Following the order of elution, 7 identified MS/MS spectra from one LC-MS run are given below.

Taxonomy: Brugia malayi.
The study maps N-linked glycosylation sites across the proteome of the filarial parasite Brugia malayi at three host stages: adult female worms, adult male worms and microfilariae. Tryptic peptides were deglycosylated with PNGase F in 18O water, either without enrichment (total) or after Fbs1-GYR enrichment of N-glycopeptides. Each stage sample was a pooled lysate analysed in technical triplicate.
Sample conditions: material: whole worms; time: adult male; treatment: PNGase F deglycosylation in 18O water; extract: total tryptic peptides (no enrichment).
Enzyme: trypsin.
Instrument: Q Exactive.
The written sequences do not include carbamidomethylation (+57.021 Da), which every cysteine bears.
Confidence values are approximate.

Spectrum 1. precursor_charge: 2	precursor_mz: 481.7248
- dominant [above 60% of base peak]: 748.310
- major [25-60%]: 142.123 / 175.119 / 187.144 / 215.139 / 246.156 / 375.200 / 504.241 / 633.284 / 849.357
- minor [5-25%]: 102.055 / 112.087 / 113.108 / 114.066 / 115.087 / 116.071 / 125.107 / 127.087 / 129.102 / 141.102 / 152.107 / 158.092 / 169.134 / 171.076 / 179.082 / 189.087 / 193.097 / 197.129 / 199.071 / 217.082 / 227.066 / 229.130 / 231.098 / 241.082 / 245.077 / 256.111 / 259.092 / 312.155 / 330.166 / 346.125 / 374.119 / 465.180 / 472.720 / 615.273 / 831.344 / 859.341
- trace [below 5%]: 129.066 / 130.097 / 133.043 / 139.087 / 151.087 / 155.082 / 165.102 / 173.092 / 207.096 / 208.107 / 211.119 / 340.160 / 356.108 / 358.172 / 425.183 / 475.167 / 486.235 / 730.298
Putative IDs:
  LTDEEEAR (prob. 0.99)
Marked peaks: 175.119 y1, 246.156 y2, 375.200 y3, 504.241 y4, 633.284 y5, 748.310 y6, 849.357 y7, 425.183 y7++, 215.139 b2, 330.166 b3, 158.092 y1-NH3, 229.130 y2-NH3, 358.172 y3-NH3, 486.235 y4-H2O, 615.273 y5-H2O, 730.298 y6-H2O, 831.344 y7-H2O, 197.129 b2-H2O, 312.155 b3-H2O, 187.144 a2, 472.720 precursor-H2O++, 189.087 internal TD-CO, 199.071 internal TD-H2O, 217.082 internal TD, 227.066 internal DE-H2O, 231.098 internal EE-CO, 241.082 internal EE-H2O, 245.077 internal DE, 259.092 internal EE, 346.125 internal TDE, 356.108 internal DEE-H2O, 374.119 internal DEE, 475.167 internal TDEE, 102.055 E immonium, 112.087 R-NH3 immonium

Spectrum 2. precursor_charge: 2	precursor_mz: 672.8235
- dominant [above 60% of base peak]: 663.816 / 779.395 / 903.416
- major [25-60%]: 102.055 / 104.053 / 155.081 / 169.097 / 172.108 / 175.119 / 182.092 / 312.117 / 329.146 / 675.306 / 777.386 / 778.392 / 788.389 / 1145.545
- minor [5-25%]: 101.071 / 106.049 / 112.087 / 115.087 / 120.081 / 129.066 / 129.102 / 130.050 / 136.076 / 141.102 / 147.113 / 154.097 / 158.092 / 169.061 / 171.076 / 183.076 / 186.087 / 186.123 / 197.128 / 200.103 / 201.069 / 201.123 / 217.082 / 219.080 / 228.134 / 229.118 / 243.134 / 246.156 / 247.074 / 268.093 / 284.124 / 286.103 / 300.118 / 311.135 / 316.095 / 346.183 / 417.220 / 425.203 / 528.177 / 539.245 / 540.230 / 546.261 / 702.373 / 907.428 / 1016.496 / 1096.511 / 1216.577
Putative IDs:
  QAEIDLEEANGR (prob. 0.99)
Marked peaks: 175.119 y1, 346.183 y3, 417.220 y4, 546.261 y5, 675.306 y6, 788.389 y7, 903.416 y8, 1016.496 y9, 1145.545 y10, 1216.577 y11, 200.103 b2, 329.146 b3, 158.092 y1-NH3, 182.092 b2-H2O, 183.076 b2-NH3, 311.135 b3-H2O, 312.117 b3-NH3, 425.203 b4-NH3, 539.245 b5-H2O, 540.230 b5-NH3, 101.071 a1, 172.108 a2, 663.816 precursor-H2O++, 186.087 internal AN, 201.123 internal ID-CO, 229.118 internal ID, 243.134 internal EI, 102.055 E immonium, 112.087 R-NH3 immonium

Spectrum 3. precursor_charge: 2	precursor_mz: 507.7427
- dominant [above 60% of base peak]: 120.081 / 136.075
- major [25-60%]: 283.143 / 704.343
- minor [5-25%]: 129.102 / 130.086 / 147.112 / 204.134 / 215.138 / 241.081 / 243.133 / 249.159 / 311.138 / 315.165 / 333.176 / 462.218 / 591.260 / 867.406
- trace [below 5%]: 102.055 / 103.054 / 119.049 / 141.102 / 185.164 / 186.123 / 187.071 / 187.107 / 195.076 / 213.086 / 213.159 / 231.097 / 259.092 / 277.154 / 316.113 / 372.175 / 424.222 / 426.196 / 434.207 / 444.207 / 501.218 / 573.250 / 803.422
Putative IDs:
  FYLEEEGK (prob. 0.99)
Marked peaks: 147.112 y1, 204.134 y2, 333.176 y3, 462.218 y4, 591.260 y5, 704.343 y6, 867.406 y7, 434.207 y7++, 311.138 b2, 424.222 b3, 129.102 y1-H2O, 130.086 y1-NH3, 186.123 y2-H2O, 187.107 y2-NH3, 315.165 y3-H2O, 444.207 y4-H2O, 573.250 y5-H2O, 283.143 a2, 187.071 internal EG, 215.138 internal LE-CO, 231.097 internal EE-CO, 241.081 internal EE-H2O, 243.133 internal LE, 249.159 internal YL-CO, 259.092 internal EE, 277.154 internal YL, 316.113 internal EEG, 372.175 internal LEE, 501.218 internal LEEE, 102.055 E immonium, 120.081 F immonium, 136.075 Y immonium

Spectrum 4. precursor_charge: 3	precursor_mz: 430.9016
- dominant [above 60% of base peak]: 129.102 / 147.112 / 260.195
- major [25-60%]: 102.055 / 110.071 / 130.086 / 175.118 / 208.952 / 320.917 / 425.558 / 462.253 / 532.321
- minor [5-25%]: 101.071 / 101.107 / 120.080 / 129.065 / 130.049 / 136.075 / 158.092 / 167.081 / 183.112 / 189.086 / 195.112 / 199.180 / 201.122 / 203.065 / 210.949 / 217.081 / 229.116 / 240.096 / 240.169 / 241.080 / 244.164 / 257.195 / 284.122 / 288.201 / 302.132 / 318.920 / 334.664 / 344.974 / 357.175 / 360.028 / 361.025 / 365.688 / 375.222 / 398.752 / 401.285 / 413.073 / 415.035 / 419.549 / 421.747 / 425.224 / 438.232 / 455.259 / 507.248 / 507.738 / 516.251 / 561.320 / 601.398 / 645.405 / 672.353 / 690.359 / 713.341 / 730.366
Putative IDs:
  KKSEQEVSDLK (prob. 0.99)
Marked peaks: 147.112 y1, 260.195 y2, 375.222 y3, 462.253 y4, 561.320 y5, 690.359 y6, 257.195 b2, 129.102 b2++, 730.366 b6, 365.688 b6++, 516.251 b9++, 130.086 y1-NH3, 672.353 y6-H2O, 240.169 b2-NH3, 455.259 b4-H2O, 713.341 b6-NH3, 357.175 b6-NH3++, 507.248 b9-H2O++, 507.738 b9-NH3++, 101.107 a1, 425.224 precursor-NH3+++, 189.086 internal SE-CO, 201.122 internal EV-CO, 203.065 internal SD, 217.081 internal SE, 229.116 internal EV, 284.122 internal VSD-H2O, 302.132 internal VSD, 101.071 Q immonium, 102.055 E immonium, 425.558 precursor-NH3+++ 13C

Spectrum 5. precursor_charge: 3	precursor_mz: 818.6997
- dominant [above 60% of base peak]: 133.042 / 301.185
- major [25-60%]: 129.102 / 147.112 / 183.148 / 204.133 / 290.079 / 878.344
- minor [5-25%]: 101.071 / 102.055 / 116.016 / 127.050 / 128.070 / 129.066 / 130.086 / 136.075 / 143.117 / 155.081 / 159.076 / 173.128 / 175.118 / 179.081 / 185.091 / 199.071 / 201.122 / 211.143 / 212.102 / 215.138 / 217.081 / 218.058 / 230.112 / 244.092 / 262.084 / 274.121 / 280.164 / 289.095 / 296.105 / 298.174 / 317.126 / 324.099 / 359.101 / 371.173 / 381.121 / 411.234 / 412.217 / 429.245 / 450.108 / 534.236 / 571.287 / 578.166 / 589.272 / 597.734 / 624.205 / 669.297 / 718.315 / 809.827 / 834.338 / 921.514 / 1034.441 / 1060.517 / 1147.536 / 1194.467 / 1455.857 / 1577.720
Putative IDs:
  LSPLCYGAGDLICGVCECQPGK (prob. 0.99)
Marked peaks: 147.112 y1, 204.133 y2, 301.185 y3, 429.245 y4, 589.272 y5, 718.315 y6, 878.344 y7, 1194.467 y10, 597.734 y10++, 201.122 b2, 298.174 b3, 571.287 b5, 1147.536 b11, 129.102 y1-H2O, 130.086 y1-NH3, 411.234 y4-H2O, 412.217 y4-NH3, 280.164 b3-H2O, 173.128 a2, 129.066 internal GA, 155.081 internal PG, 183.148 internal PL-CO, 185.091 internal SP, 211.143 internal PL, 218.058 internal CG, 244.092 internal AGD, 262.084 internal CE-CO, 274.121 internal LC, 289.095 internal CQ, 290.079 internal CE, 296.105 internal CY-CO, 317.126 internal CGV, 324.099 internal CY, 371.173 internal PLC, 381.121 internal CYG, 450.108 internal CEC, 534.236 internal PLCY, 578.166 internal CECQ, 101.071 Q immonium, 102.055 E immonium, 133.042 C(cam) immonium, 136.075 Y immonium

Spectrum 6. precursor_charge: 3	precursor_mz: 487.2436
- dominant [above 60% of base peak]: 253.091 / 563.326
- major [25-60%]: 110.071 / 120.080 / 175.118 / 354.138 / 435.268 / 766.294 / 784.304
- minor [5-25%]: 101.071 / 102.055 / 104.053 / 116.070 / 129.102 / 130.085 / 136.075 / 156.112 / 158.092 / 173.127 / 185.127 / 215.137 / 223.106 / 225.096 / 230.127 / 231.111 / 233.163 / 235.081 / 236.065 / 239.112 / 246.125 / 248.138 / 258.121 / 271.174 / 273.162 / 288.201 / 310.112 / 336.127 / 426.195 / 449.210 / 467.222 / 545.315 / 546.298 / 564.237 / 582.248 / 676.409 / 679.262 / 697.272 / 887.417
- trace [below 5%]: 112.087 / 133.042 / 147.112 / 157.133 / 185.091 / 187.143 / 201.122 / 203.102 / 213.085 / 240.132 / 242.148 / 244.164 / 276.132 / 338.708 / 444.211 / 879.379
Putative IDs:
  DHTIDDSIQFIR (prob. 0.99)
Marked peaks: 175.118 y1, 288.201 y2, 435.268 y3, 563.326 y4, 676.409 y5, 338.708 y5++, 253.091 b2, 354.138 b3, 467.222 b4, 582.248 b5, 697.272 b6, 784.304 b7, 158.092 y1-NH3, 271.174 y2-NH3, 545.315 y4-H2O, 546.298 y4-NH3, 235.081 b2-H2O, 336.127 b3-H2O, 449.210 b4-H2O, 564.237 b5-H2O, 679.262 b6-H2O, 766.294 b7-H2O, 879.379 b8-H2O, 225.096 a2, 173.127 internal SI-CO, 187.143 internal TI-CO, 201.122 internal SI, 215.137 internal TI, 239.112 internal HT, 242.148 internal IQ, 248.138 internal QF-CO, 276.132 internal QF, 101.071 Q immonium, 110.071 H immonium, 112.087 R-NH3 immonium, 120.080 F immonium

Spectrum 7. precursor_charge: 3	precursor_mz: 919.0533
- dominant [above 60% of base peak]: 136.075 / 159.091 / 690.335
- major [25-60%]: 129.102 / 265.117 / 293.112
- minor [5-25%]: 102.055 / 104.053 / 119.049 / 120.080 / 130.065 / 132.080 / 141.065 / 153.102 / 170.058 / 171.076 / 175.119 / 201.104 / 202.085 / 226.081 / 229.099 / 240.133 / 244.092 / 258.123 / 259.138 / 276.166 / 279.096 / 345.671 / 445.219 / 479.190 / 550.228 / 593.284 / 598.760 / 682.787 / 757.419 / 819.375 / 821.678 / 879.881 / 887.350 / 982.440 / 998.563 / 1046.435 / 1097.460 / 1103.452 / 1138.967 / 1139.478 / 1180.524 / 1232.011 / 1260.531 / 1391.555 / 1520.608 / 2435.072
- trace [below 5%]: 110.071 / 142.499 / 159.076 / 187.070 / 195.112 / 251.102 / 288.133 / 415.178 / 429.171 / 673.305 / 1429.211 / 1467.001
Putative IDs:
  YEWANENAEKEMYDYEPMWTR (prob. 0.99)
Marked peaks: 175.119 y1, 276.166 y2, 593.284 y4, 690.335 y5, 345.671 y5++, 819.375 y6, 982.440 y7, 1097.460 y8, 1260.531 y9, 1391.555 y10, 1520.608 y11, 1046.435 y16++, 1103.452 y17++, 1138.967 y18++, 1232.011 y19++, 821.678 y19+++, 293.112 b2, 479.190 b3, 550.228 b4, 682.787 b11++, 887.350 b14++, 259.138 y2-NH3, 445.219 y3-NH3, 673.305 y5-NH3, 265.117 a2, 201.104 internal PM-CO, 226.081 internal NE-H2O, 229.099 internal PM, 244.092 internal NE, 251.102 internal YD-CO, 258.123 internal WA, 279.096 internal YD, 288.133 internal WT, 415.178 internal PMW, 429.171 internal ANEN, 102.055 E immonium, 104.053 M immonium, 136.075 Y immonium, 159.091 W immonium, 1139.478 y18++ 13C